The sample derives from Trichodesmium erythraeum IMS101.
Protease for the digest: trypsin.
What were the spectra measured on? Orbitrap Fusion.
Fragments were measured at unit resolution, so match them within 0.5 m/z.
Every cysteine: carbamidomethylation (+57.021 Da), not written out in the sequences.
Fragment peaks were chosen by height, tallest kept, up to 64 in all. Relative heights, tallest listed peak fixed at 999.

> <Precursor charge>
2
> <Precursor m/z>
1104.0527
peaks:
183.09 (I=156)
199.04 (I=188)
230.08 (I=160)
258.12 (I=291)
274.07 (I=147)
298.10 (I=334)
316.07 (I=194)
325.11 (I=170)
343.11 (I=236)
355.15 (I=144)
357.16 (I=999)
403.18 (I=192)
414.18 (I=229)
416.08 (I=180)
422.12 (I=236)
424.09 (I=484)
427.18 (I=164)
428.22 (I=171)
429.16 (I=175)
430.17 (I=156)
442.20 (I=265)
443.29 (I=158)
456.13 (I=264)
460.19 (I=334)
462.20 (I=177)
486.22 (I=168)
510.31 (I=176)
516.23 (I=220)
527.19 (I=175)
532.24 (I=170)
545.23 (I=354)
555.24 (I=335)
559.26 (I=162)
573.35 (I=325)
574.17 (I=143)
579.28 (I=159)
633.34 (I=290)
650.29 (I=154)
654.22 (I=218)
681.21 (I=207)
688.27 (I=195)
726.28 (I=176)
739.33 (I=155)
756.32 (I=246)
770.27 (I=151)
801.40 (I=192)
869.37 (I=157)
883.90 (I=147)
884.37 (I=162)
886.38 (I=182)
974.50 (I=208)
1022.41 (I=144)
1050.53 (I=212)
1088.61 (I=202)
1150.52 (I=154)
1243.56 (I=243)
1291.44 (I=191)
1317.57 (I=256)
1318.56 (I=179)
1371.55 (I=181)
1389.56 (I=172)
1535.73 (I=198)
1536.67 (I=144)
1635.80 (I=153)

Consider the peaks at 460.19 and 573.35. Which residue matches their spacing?
With a residue mass of 113.08, leucine or isoleucine (L/I) matches the gap of 113.16.

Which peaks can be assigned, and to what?
y3 at 357.16, y4 at 486.22, y5 at 633.34, y9 at 974.50, y10 at 1088.61, y12 at 1317.57, y14 at 1535.73, b3 at 316.07, b4 at 403.18, b5 at 460.19, b6 at 573.35, b2-H2O at 199.04, b3-H2O at 298.10, b5-H2O at 442.20, b6-H2O at 555.24, b8-H2O at 801.40, a6 or y10^2 at 545.23, b6 isotope at 574.17, y12 isotope at 1318.56, y14 isotope at 1536.67

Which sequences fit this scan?
DTVSGIVFADNNGNGLFEPLK
Certainty: very strong, 99%

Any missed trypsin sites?
No missed sites.

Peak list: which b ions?
b3, b4, b5 and b6.